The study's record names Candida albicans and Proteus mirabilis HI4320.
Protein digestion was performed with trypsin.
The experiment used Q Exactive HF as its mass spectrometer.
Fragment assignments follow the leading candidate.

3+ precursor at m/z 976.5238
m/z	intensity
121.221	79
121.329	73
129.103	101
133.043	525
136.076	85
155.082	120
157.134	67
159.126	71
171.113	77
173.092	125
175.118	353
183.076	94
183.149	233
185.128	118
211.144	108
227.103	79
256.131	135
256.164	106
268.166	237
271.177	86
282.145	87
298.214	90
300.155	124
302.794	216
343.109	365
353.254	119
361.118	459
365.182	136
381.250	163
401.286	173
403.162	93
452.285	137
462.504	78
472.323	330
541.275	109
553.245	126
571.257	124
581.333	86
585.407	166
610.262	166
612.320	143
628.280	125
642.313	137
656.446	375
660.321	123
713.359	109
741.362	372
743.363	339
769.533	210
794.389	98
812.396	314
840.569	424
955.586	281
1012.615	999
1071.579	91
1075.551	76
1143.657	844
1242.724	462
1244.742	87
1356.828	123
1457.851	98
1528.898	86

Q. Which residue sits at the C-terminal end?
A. R = arginine.

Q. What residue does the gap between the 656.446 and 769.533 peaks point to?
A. The gap is 113.087, which matches leucine or isoleucine (L/I), residue mass 113.084.

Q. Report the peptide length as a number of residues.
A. Residues: 29.

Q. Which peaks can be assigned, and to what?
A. y1 at 175.118, y3 at 401.286, y4 at 472.323, y5 at 585.407, y6 at 656.446, y7 at 769.533, y8 at 840.569, y9 at 955.586, y10 at 1012.615, y11 at 1143.657, y12 at 1242.724, b3 at 361.118, b5 at 571.257, b6 at 628.280, b7 at 741.362, b8 at 812.396, y2-NH3 at 271.177, b2-H2O at 183.076, b3-H2O at 343.109, b5-H2O at 553.245, b6-H2O at 610.262, b8-H2O at 794.389, a2 at 173.092, internal LA-CO at 157.134, internal LG at 171.113, internal PL-CO at 183.149, internal LA at 185.128, internal PL at 211.144, internal ALA at 256.164, internal PLG at 268.166, internal PTT-H2O at 282.145, internal LAI at 298.214, internal PTT at 300.155, internal PLGL at 381.250, internal VMGD at 403.162, internal PLGLA at 452.285, imm C(cam) at 133.043

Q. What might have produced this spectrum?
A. {"EAC[Carbamidomethyl]PLGLAPTTSTTATLVMGDALAIALLR": "99%"}